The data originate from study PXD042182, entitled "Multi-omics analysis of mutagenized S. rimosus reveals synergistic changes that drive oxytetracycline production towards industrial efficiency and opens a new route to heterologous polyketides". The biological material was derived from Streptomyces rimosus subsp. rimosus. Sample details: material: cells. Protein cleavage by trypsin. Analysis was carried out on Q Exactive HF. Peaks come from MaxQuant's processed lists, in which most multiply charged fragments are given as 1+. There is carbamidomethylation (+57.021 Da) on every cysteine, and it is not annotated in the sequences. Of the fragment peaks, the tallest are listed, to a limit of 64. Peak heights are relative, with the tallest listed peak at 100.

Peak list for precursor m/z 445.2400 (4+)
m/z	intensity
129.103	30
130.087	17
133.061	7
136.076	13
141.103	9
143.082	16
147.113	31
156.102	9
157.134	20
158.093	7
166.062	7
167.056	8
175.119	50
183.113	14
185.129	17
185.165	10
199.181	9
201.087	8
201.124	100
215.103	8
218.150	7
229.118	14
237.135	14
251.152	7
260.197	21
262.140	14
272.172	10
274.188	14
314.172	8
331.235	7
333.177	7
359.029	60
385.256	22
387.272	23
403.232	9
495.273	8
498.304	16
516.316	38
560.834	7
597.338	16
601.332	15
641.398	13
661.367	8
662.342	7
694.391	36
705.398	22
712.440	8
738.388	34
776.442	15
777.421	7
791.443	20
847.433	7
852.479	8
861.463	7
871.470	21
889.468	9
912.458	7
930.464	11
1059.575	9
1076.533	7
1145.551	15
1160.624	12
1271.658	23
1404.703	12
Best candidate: VHICHLSTAGSVEIVR [fairly confident]
Molecular formula: C76H128N24O23S | Calculated mass: 1776.9305 Da | Precursor error: +0.2 ppm | Matched intensity: 20% | Bond coverage: 7 of 15 | Observed mass: 1776.931 Da | Residues the ladder does not order: V1-H2, I3-S7, T8-G10, S11-V12
Explained peaks: y1-NH3 158.093, y1 175.119, b2 237.135, y2 274.188, y3 387.272, y4-H2O 498.304, y4 516.316, b7 847.433, prec^2+ 889.468, b8-H2O 930.464, b10 1076.533, b11-H2O 1145.551